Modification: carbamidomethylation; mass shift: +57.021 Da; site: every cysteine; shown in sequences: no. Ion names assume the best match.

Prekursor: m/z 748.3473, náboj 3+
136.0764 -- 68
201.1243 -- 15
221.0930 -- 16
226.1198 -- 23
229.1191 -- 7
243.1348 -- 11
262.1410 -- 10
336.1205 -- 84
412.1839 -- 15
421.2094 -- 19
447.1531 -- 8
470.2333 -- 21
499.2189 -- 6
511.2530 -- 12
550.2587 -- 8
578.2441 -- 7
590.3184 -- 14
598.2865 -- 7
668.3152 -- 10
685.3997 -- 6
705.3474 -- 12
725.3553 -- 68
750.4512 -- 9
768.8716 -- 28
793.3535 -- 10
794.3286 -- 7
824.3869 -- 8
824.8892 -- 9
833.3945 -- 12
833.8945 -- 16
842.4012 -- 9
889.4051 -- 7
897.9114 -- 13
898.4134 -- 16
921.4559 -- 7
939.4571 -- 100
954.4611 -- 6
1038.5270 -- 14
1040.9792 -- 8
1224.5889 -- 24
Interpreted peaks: {"y2 +DK": 262.1410, "y5 +SLQ": 590.3184, "y6 +D": 705.3474, "y7 +H": 842.4012, "y8 +P": 939.4571, "y8(2+)": 470.2333, "y9 +V": 1038.5270, "y11 +GE": 1224.5889, "y13(2+) +PQ": 725.3553, "y14(2+) +S": 768.8716, "y15(2+) +E": 833.3945, "y16(2+) +E": 897.9114, "y17(2+) +L": 954.4611, "b2 +YG": 221.0930, "b3 +D": 336.1205, "b5 +LE": 578.2441, "b7 +ES": 794.3286, "y7-H2O": 824.3869, "y8-H2O": 921.4559, "y9-NH3(2+)": 511.2530, "y12-NH3(2+)": 668.3152, "y15-NH3(2+)": 824.8892, "y16-NH3(2+)": 889.4051, "int SL": 201.1243, "int PQ": 226.1198, "int DL": 229.1191, "int LE": 243.1348, "int PQGE": 412.1839, "imm Y": 136.0764, "y15(2+) iso1": 833.8945, "y16(2+) iso1": 898.4134}
Peptide candidates:
1. YGDLEESPQGEVPHDSLQDK	almost certain
Modifications: none
Elemental formula: C95H143N25O38
Calculated mass: 2242.0026 Da
Explained intensity: 89%
Cleavages seen: 13 of 19
From protein: Engulfment and cell motility protein 1 (ELMO1, Q92556)
Order taken from the database: Y1-G2, P8-Q9, G10-E11, S16-Q18, D19-K20

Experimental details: Biological source: Homo sapiens. Fragmentation type: HCD.